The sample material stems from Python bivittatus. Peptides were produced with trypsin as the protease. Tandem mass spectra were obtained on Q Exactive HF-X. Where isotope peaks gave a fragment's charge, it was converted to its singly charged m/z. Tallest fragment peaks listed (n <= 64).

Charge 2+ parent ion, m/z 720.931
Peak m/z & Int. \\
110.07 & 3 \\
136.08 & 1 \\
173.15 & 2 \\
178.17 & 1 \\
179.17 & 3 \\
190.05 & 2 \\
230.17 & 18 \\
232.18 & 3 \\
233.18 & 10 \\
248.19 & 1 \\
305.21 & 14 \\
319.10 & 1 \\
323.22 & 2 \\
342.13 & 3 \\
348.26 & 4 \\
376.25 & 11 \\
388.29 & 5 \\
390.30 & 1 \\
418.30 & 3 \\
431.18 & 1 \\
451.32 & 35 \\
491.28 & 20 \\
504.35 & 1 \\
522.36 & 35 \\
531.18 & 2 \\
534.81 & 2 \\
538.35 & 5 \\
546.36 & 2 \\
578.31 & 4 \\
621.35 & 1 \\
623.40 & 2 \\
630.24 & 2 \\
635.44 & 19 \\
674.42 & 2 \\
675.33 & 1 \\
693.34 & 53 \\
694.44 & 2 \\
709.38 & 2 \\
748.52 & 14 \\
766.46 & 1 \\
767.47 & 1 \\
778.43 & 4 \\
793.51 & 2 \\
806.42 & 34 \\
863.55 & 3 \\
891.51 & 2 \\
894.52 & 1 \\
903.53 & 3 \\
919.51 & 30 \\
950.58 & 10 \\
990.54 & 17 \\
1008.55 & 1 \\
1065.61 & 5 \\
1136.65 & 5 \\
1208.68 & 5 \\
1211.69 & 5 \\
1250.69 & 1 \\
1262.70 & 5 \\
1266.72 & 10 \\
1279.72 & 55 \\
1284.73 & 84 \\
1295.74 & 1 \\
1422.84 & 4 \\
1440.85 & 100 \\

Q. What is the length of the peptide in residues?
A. It has 8 residues.

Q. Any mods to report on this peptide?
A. Yes, it is modified: a TMTpro tag on the N-terminus and a TMTpro tag on K8.

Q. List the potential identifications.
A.
1. [+304.2071]-ADSDIIAK[+304.2071]: high, 99%

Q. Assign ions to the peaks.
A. p+ = 1440.85, b4+ = 693.34, y2+ = 522.36, y1+ = 451.32, b5+ = 806.42, b6+ = 919.51, b2+ = 491.28, y3+ = 635.44, b7+ = 990.54, y4+ = 748.52, cleaved tag = 305.21, b1+ = 376.25, y6+ = 950.58, y7+ = 1065.61, a5+ = 778.43, a1+ = 348.26, b3+ = 578.31, y5+ = 863.55, a6+ = 891.51, b4-H2O+ = 675.33, y2-H2O+ = 504.35, internal DSDI = 431.18

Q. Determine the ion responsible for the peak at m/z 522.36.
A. m/z 522.36 is y2+: the last 2 residues (AK), charge 1+.

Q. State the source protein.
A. U1 small nuclear ribonucleoprotein A (SNRPA, A0A9F5JEK3), residues 89 to 96.

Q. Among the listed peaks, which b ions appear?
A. b1, b2, b3, b4, b5, b6 and b7.